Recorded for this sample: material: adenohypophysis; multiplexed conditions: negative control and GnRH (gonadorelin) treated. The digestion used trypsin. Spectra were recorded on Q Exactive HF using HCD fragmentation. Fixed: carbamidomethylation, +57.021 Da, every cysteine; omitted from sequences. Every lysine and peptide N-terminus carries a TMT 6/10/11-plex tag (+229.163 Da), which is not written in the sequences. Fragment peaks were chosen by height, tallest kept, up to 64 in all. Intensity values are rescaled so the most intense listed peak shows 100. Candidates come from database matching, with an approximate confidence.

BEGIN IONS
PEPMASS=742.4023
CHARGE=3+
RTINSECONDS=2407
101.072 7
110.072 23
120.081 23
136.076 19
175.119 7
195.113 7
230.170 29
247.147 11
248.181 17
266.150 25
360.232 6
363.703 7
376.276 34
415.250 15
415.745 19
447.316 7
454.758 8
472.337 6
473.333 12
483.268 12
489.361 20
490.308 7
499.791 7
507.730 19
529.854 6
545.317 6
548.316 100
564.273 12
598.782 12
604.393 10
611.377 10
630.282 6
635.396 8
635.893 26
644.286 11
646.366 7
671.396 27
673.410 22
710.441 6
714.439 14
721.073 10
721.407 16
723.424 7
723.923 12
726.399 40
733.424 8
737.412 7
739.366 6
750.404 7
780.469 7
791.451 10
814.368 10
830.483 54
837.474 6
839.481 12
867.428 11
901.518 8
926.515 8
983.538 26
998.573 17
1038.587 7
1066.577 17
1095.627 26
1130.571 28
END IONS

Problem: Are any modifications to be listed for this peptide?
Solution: Yes, it has oxidation on M9.

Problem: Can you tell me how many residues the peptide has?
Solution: 17 residues in total.

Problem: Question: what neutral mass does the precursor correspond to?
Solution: (m/z − 1.00728) × 3 = 2224.185 Da.

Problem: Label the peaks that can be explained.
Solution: y1 376.276, y2 489.361, y3 604.393, y4 733.424, y5 830.483, y5(2+) 415.745, y6 901.518, y7 998.573, y7(2+) 499.791, y8 1095.627, y8(2+) 548.316, y12(2+) 750.404, b2 415.250, b4 611.377, b5 726.399, b6 839.481, b7 926.515, b8 983.538, b9 1130.571, y2-NH3 472.337, b9-CH4SO 1066.577, precursor-CH4SO(3+) 721.073, internal PP 195.113, internal PPA 266.150, immonium Q 101.072, tag ion 230.170, precursor-CH4SO(3+) isotope 721.407

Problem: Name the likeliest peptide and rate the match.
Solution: GQPVDLSGM[Oxidation]PPAPEDLK
Assignment confidence: 99%

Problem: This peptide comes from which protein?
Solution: Coiled-coil and C2 domain-containing protein 1B (Cc2d1b, Q5FVK6), residues 325 to 341.

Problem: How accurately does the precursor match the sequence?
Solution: That is an error of +1.6 ppm, since the calculated m/z is 742.4011.

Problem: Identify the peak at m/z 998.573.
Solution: m/z 998.573 is labelled y7, which refers to the last 7 residues (PAPEDLK), charge 1+.

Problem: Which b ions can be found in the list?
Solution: b2, b4, b5, b6, b7, b8 and b9.